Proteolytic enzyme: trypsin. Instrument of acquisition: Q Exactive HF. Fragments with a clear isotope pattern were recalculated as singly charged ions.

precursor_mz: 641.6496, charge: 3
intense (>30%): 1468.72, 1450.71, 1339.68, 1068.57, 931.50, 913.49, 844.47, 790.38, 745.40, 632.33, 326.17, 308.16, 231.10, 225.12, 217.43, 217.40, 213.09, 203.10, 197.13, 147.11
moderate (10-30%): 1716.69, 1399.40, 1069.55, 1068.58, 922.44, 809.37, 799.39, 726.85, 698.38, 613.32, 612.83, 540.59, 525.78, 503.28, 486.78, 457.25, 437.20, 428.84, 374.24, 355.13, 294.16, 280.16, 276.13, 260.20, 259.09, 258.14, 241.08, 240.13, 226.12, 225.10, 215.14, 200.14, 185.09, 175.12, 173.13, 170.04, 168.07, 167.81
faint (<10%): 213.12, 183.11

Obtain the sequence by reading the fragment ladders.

The precursor at m/z 641.6496, charge 3+, has a neutral mass of 1921.927 Da.

The y ladder begins at 19.018 (water plus a proton) and is read from the C-terminus:
y1 147.11: +128.09 = K
y2 260.20: +113.09 = L/I
y3 374.24: +114.04 = N
y4 503.28: +129.04 = E
y5 632.33: +129.05 = E
y6 745.40: +113.07 = L/I
y7 844.47: +99.07 = V
y8 931.50: +87.03 = S
y9 1068.57: +137.07 = H
y? 1339.68: +271.11 = a mass that would fit D + R
y? 1468.72: +129.04 = E
Between the last y ion and the whole peptide (MH+): 454.21 = a gap, left open

The b-ion series, read from the N-terminus, with a start of 1.007 (one proton):
b? 225.12: +224.11 = a gap, left open
b? 326.17: +101.05 = T

From b 326.17, y 1468.72 and the neutral mass: 129.05 = E

That gives [224.11]TEE[271.11]HSVLEENLK; these steps do not settle the rest. Any L could be I.

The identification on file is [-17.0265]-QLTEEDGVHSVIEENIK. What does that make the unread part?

[-17.0265]-QL weighs 224.116, for the gap of 224.11.
DGV weighs 271.117, for the gap of 271.11.
The peptide's calculated mass is 1921.927 Da.

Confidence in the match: 99%
Interpreted peaks: 147.11: y1, 260.20: y2, 374.24: y3, 503.28: y4, 632.33: y5, 745.40: y6, 844.47: y7, 931.50: y8, 1068.57: y9, 612.83: y11^2, 1339.68: y12, 1468.72: y13, 799.39: y14^2, 225.12: b2, 326.17: b3, 913.49: y8-18, 457.25: y8-18^2, 525.78: y9-18^2, 1450.71: y13-18, 790.38: y14-18^2, 308.16: b3-18, 437.20: b4-18, 197.13: a2, 203.10: TE-28 internal, 213.09: TE-18 internal, 215.14: LT internal, 231.10: TE internal, 241.08: EE-18 internal, 259.09: EE internal, 294.16: GVH internal